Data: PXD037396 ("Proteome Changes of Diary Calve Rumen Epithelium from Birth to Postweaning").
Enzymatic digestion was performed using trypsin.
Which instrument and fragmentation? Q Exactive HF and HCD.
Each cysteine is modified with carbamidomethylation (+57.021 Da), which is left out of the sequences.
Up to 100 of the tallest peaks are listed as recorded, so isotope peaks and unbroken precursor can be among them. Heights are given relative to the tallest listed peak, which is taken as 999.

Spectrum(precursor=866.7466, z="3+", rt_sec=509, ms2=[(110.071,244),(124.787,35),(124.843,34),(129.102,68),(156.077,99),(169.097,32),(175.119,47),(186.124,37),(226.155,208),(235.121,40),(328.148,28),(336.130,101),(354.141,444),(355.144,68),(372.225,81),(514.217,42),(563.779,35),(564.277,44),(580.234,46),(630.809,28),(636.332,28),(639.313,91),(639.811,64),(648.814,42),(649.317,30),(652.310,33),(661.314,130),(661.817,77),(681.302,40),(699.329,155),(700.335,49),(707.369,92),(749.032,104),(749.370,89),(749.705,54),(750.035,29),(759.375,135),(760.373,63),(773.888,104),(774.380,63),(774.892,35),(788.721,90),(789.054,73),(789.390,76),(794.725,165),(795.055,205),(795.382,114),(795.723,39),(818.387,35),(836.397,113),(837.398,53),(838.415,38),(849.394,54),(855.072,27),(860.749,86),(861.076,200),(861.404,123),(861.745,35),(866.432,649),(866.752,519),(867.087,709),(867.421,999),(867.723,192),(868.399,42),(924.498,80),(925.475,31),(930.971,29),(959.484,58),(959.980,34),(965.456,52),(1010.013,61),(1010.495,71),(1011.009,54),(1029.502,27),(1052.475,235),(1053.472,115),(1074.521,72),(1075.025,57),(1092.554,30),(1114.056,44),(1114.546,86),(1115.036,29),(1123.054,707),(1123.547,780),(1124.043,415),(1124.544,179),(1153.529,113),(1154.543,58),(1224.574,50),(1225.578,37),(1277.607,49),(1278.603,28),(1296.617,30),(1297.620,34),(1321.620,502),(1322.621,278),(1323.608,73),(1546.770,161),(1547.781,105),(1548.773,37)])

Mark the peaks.
mz,ion
175.119,y(1) +R
636.332,y(6)
707.369,y(7) +A
836.397,y(8) +E
965.456,y(9) +E
1153.529,y(11) +TS
1224.574,y(12) +A
1321.620,y(13) +P
661.314,y(13)^2
930.971,y(18)^2
959.484,y(19)^2 +G
1010.013,y(20)^2 +T
1074.521,y(21)^2 +E
1123.054,y(22)^2 +P
794.725,y(23)^3 +H
354.141,b(3) +TDH
580.234,b(5) +PE
1052.475,b(10)
1277.607,b(12) +PK
639.313,b(12)^2
1546.770,b(15) +PAT
773.888,b(15)^2
818.387,y(8)-H2O
652.310,y(13)-H2O^2
1114.056,y(22)-H2O^2
1114.546,y(22)-NH3^2
336.130,b(3)-H2O
630.809,b(12)-NH3^2
860.749,precursor-H2O^3
861.076,precursor-NH3^3
866.752,precursor^3
169.097,int. PA
186.124,int. GK
226.155,int. KP
235.121,int. HP
328.148,int. PET
514.217,int. PETGE
110.071,Imm-H
355.144,b(3) 13C
639.811,b(12)^2 13C
661.817,y(13)^2 13C
795.055,y(23)^3 13C
837.398,y(8) 13C
861.404,precursor-NH3^3 13C
861.745,precursor-NH3^3 13C2
867.087,precursor^3 13C
867.421,precursor^3 13C2
959.980,y(19)^2 13C
1053.472,b(10) 13C
1075.025,y(21)^2 13C
1123.547,y(22)^2 13C
1124.043,y(22)^2 13C2
1124.544,y(22)^2 13C3
1225.578,y(12) 13C
1278.603,b(12) 13C
1322.621,y(13) 13C
1547.781,b(15) 13C
1548.773,b(15) 13C2

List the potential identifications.
TDHPETGEGKPKPATSEEASSTSVR
ID confidence: 0.99